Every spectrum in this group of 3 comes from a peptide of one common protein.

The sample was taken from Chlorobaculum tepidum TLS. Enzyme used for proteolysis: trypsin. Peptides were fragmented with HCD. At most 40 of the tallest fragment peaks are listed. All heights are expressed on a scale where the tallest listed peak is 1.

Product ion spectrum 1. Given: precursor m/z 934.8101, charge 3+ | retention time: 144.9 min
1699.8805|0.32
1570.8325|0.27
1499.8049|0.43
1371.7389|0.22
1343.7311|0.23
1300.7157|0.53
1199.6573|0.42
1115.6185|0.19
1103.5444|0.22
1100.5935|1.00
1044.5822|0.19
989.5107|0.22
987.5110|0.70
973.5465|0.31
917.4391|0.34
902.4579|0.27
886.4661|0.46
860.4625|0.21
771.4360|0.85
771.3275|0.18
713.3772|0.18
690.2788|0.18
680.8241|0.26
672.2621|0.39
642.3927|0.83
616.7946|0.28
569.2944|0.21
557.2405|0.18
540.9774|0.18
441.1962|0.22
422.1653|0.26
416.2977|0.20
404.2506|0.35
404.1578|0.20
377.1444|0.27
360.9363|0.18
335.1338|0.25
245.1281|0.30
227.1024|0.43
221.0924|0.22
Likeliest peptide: YGNSPEATGLIEAGAATVITDEPELRK 99%
Annotation:
1699.8805|0.32 <y16>
1570.8325|0.27 <y15>
1499.8049|0.43 <y14>
1371.7389|0.22 <y12>
1343.7311|0.23 <unassigned>
1300.7157|0.53 <y11>
1199.6573|0.42 <y10>
1115.6185|0.19 <unassigned>
1103.5444|0.22 <b11>
1100.5935|1.00 <y9>
1044.5822|0.19 <unassigned>
989.5107|0.22 <unassigned>
987.5110|0.70 <y8>
973.5465|0.31 <unassigned>
917.4391|0.34 <unassigned>
902.4579|0.27 <unassigned>
886.4661|0.46 <y7>
860.4625|0.21 <unassigned>
771.4360|0.85 <y6>
771.3275|0.18 <unassigned>
713.3772|0.18 <y13-NH3^2>
690.2788|0.18 <unassigned>
680.8241|0.26 <unassigned>
672.2621|0.39 <unassigned>
642.3927|0.83 <y5>
616.7946|0.28 <unassigned>
569.2944|0.21 <int(PEATGL)>
557.2405|0.18 <unassigned>
540.9774|0.18 <unassigned>
441.1962|0.22 <unassigned>
422.1653|0.26 <b4>
416.2977|0.20 <y3>
404.2506|0.35 <unassigned>
404.1578|0.20 <b4-H2O>
377.1444|0.27 <unassigned>
360.9363|0.18 <unassigned>
335.1338|0.25 <b3>
245.1281|0.30 <unassigned>
227.1024|0.43 <int(PE)>
221.0924|0.22 <b2>

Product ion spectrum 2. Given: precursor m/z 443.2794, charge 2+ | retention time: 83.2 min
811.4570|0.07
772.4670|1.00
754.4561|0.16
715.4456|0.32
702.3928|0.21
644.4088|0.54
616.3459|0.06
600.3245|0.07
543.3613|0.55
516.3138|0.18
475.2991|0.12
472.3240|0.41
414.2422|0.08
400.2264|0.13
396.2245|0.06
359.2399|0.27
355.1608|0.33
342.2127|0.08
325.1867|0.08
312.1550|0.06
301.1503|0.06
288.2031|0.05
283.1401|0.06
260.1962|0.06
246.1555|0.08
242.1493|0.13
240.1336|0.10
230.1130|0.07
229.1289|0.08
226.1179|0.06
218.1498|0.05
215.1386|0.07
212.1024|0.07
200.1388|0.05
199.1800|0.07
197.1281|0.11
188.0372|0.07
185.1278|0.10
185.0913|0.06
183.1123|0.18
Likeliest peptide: LGATAIIAR 99%
Annotation:
811.4570|0.07 <unassigned>
772.4670|1.00 <y8>
754.4561|0.16 <y8-H2O>
715.4456|0.32 <y7>
702.3928|0.21 <unassigned>
644.4088|0.54 <y6>
616.3459|0.06 <unassigned>
600.3245|0.07 <unassigned>
543.3613|0.55 <y5>
516.3138|0.18 <unassigned>
475.2991|0.12 <unassigned>
472.3240|0.41 <y4>
414.2422|0.08 <unassigned>
400.2264|0.13 <unassigned>
396.2245|0.06 <b5-H2O>
359.2399|0.27 <y3>
355.1608|0.33 <unassigned>
342.2127|0.08 <y3-NH3>
325.1867|0.08 <b4-H2O>
312.1550|0.06 <unassigned>
301.1503|0.06 <int(GATA)>
288.2031|0.05 <unassigned>
283.1401|0.06 <unassigned>
260.1962|0.06 <unassigned>
246.1555|0.08 <y2>
242.1493|0.13 <b3>
240.1336|0.10 <unassigned>
230.1130|0.07 <int(GAT)>
229.1289|0.08 <y2-NH3>
226.1179|0.06 <unassigned>
218.1498|0.05 <unassigned>
215.1386|0.07 <unassigned>
212.1024|0.07 <int(GAT-H2O)>
200.1388|0.05 <unassigned>
199.1800|0.07 <unassigned>
197.1281|0.11 <unassigned>
188.0372|0.07 <unassigned>
185.1278|0.10 <int(AI)>
185.0913|0.06 <unassigned>
183.1123|0.18 <unassigned>

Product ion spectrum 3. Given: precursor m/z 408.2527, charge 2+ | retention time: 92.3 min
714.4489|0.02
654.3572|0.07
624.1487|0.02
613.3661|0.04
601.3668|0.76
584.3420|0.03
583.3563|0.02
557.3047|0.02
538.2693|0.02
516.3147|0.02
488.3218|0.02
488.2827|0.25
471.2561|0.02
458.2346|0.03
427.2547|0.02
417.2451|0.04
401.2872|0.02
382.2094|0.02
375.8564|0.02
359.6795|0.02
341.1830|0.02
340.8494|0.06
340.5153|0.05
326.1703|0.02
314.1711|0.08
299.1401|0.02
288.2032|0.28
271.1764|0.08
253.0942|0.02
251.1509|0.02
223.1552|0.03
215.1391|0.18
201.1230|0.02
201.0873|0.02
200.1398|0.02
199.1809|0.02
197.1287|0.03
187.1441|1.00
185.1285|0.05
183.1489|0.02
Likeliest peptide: TIIAELR 99%
Annotation:
714.4489|0.02 <y6>
654.3572|0.07 <unassigned>
624.1487|0.02 <unassigned>
613.3661|0.04 <unassigned>
601.3668|0.76 <y5>
584.3420|0.03 <y5-NH3>
583.3563|0.02 <y5-H2O>
557.3047|0.02 <unassigned>
538.2693|0.02 <unassigned>
516.3147|0.02 <unassigned>
488.3218|0.02 <unassigned>
488.2827|0.25 <y4>
471.2561|0.02 <y4-NH3>
458.2346|0.03 <unassigned>
427.2547|0.02 <int(IIAE)>
417.2451|0.04 <y3>
401.2872|0.02 <unassigned>
382.2094|0.02 <unassigned>
375.8564|0.02 <unassigned>
359.6795|0.02 <unassigned>
341.1830|0.02 <unassigned>
340.8494|0.06 <unassigned>
340.5153|0.05 <unassigned>
326.1703|0.02 <unassigned>
314.1711|0.08 <int(IAE)>
299.1401|0.02 <unassigned>
288.2032|0.28 <y2>
271.1764|0.08 <y2-NH3>
253.0942|0.02 <unassigned>
251.1509|0.02 <unassigned>
223.1552|0.03 <unassigned>
215.1391|0.18 <b2>
201.1230|0.02 <unassigned>
201.0873|0.02 <int(AE)>
200.1398|0.02 <unassigned>
199.1809|0.02 <unassigned>
197.1287|0.03 <b2-H2O>
187.1441|1.00 <a2>
185.1285|0.05 <int(IA)>
183.1489|0.02 <unassigned>

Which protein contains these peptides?
3-deoxy-D-manno-octulosonic acid transferase (kdtA, Q8KET9).

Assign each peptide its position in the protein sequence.
TIIAELR (73-79), YGNSPEATGLIEAGAATVITDEPELRK (357-383), LGATAIIAR (410-418).

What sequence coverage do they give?
They cover 10% of the protein, 43 of its 428 residues.